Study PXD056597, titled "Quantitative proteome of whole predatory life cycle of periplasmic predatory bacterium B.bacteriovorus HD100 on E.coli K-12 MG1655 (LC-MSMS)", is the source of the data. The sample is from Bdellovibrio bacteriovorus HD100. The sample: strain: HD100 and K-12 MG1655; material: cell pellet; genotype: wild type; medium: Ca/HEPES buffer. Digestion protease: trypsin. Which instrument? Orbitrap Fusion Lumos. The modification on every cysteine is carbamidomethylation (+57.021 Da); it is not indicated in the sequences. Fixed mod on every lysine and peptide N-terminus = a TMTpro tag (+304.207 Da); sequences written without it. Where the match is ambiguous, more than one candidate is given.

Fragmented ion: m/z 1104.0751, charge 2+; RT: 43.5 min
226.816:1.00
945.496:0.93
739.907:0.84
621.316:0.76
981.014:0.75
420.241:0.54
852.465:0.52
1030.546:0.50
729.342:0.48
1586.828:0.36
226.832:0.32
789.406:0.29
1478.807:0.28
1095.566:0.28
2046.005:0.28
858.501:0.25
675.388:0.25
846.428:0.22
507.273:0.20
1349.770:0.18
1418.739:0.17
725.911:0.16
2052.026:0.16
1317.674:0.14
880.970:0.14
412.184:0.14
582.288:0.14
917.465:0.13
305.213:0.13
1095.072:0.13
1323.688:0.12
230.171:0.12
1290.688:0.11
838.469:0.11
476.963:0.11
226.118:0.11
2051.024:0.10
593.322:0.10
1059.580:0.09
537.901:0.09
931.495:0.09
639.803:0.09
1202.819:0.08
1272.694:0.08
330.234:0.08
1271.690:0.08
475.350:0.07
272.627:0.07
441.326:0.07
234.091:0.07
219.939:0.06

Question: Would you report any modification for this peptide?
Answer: None to report.

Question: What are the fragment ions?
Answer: 226.12 (int. PQ) | 305.21 (tag ion) | 412.18 (int. EPQG) | 420.24 (b_1) | 507.27 (b_2) | 582.29 (int. PQGEAV) | 593.32 (a_3) | 621.32 (b_3) | 675.39 (b_8^2+) | 729.34 (y_7) | 739.91 (b_9^2+) | 789.41 (b_5) | 846.43 (b_6) | 852.47 (b_11^2+) | 858.50 (int. PAGAKE) | 880.97 (b_12^2+) | 917.47 (b_7) | 945.50 (b_13^2+) | 981.01 (b_14^2+) | 1030.55 (b_15^2+) | 1095.07 (p-H2O^2+) | 1095.57 (p-NH3^2+) | 1290.69 (y_9) | 1349.77 (b_8) | 1418.74 (y_11) | 1478.81 (b_9) | 1586.83 (y_13)

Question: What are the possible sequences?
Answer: DSNPAGAKEPQGEAVE (very strong, 99%)

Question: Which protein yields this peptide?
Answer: Cytochrome-c oxidase fixP chain (fixP, Q6MK03), residues 170 to 185.

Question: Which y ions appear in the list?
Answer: y7, y9, y11 and y13.

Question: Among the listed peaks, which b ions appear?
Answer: b1, b2, b3, b5, b6, b7, b8, b9, b11, b12, b13, b14 and b15.